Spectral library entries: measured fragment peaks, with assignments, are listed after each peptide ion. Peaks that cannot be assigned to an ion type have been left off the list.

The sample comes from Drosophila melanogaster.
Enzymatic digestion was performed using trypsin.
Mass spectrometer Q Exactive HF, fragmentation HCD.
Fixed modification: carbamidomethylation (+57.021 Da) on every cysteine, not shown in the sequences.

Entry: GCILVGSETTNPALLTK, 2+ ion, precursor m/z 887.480
- x=129.103 y=8 [y1-H2O]
- x=147.113 y=7 [y1]
- x=185.165 y=7 [int LV-CO]
- x=199.181 y=6 [int IL-CO]
- x=213.160 y=6 [int LV]
- x=218.060 y=68 [b2]
- x=227.176 y=8 [int IL]
- x=248.161 y=13 [y2]
- x=331.144 y=85 [b3]
- x=361.245 y=13 [y3]
- x=395.265 y=5 [int PALL]
- x=416.232 y=12 [a4]
- x=444.229 y=34 [b4]
- x=474.328 y=9 [y4]
- x=515.302 y=11 [a5]
- x=543.297 y=7 [b5]
- x=642.420 y=42 [y6]
- x=756.463 y=10 [y7]
- x=958.557 y=19 [y9]
- x=1087.606 y=11 [y10]
- x=1174.632 y=19 [y11]
- x=1213.650 y=10 [y12-H2O]
- x=1214.632 y=6 [y12-NH3]
- x=1231.656 y=100 [y12]
- x=1312.721 y=5 [y13-H2O]
- x=1330.725 y=42 [y13]
Estimated probability: 90%

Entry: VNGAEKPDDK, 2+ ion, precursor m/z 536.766
- x=84.081 y=67 [imm. K-NH3]
- x=102.055 y=7 [imm. E]
- x=129.103 y=92 [y1-H2O]
- x=130.087 y=34 [y1-NH3]
- x=147.113 y=71 [y1]
- x=186.124 y=8 [a2]
- x=197.093 y=33 [b2-NH3]
- x=214.119 y=43 [b2]
- x=243.108 y=23 [int NGA]
- x=245.112 y=7 [y2-NH3]
- x=262.140 y=100 [y2]
- x=271.140 y=24 [b3]
- x=430.210 y=19 [y8++]
- x=456.210 y=15 [y4-H2O]
- x=474.220 y=88 [y4]
- x=478.719 y=9 [y9-NH3++]
- x=487.232 y=56 [y9++]
- x=528.257 y=21 [precursor-NH3++]
- x=602.318 y=26 [y5]
- x=731.353 y=19 [y6]
- x=811.389 y=22 [b8]
- x=859.417 y=62 [y8]
- x=973.454 y=17 [y9]
Estimated probability: 99%

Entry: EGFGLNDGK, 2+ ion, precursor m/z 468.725
- x=84.045 y=10 [imm. E-H2O]
- x=84.082 y=14 [imm. K-NH3]
- x=86.097 y=31 [imm. L/I]
- x=87.056 y=14 [imm. N]
- x=88.040 y=6 [imm. D]
- x=102.055 y=7 [a1]
- x=120.081 y=100 [imm. F]
- x=129.103 y=8 [y1-H2O]
- x=130.087 y=2 [y1-NH3]
- x=143.118 y=9 [int GL-CO]
- x=147.113 y=8 [y1]
- x=159.076 y=2 [a2]
- x=169.061 y=10 [b2-H2O]
- x=171.113 y=2 [int GL]
- x=177.103 y=5 [int GF-CO]
- x=186.124 y=2 [y2-H2O]
- x=187.072 y=6 [b2]
- x=204.134 y=23 [y2]
- x=205.098 y=2 [int GF]
- x=316.129 y=13 [b3-H2O]
- x=319.165 y=9 [y3]
- x=373.150 y=9 [b4-H2O]
- x=375.694 y=5 [y7++]
- x=416.177 y=8 [y4-NH3]
- x=433.204 y=25 [y4]
- x=546.291 y=13 [y5]
- x=586.281 y=2 [y6-NH3]
- x=603.311 y=38 [y6]
Estimated probability: 99%